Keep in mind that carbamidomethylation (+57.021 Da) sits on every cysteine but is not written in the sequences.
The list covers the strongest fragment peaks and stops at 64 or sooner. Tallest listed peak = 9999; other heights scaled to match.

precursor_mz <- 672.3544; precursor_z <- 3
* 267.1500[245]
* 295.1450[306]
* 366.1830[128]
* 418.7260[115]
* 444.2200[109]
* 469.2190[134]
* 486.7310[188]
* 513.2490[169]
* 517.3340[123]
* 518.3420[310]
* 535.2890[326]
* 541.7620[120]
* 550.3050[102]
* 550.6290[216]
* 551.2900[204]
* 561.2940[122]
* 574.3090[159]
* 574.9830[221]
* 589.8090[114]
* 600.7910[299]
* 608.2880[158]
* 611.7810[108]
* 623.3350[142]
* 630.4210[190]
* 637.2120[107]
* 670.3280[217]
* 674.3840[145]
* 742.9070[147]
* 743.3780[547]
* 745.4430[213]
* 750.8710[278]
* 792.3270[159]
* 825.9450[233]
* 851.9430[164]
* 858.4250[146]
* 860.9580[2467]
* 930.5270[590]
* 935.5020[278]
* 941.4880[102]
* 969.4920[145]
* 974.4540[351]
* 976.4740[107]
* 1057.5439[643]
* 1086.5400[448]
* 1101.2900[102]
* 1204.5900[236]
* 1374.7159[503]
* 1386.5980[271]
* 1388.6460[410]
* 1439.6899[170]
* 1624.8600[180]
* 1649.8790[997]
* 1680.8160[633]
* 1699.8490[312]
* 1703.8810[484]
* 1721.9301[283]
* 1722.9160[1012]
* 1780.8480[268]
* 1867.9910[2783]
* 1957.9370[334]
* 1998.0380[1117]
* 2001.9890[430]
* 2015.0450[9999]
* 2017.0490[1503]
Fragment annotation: [(517.3340, "y5"), (630.4210, "y6"), (745.4430, "y7"), (930.5270, "y9"), (1649.8790, "y15"), (550.6290, "y15+++"), (860.9580, "y16++"), (574.3090, "y16+++"), (1867.9910, "y17"), (623.3350, "y17+++"), (295.1450, "b2"), (366.1830, "b3"), (513.2490, "b4"), (486.7310, "b8++"), (742.9070, "y14-H2O++"), (1703.8810, "y16-NH3"), (851.9430, "y16-H2O++"), (1680.8160, "b15-H2O"), (267.1500, "a2"), (2015.0450, "precursor")]
Putative peptide: FFAFQHHGINADIISVAK (0.99)
Modified residues: none; Elemental formula: C95H139N25O24; Monoisotopic mass: 2014.0425 Da; Explained intensity: 60%; Cleavages seen: 9 of 17; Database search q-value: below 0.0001; Order not shown by the fragments: Q5-G8, N10-A11, I14-K18

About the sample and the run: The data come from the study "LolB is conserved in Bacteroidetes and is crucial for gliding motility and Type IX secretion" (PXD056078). Species: Flavobacterium johnsoniae. Peptides were produced with trypsin as the protease. These spectra were measured on timsTOF Pro.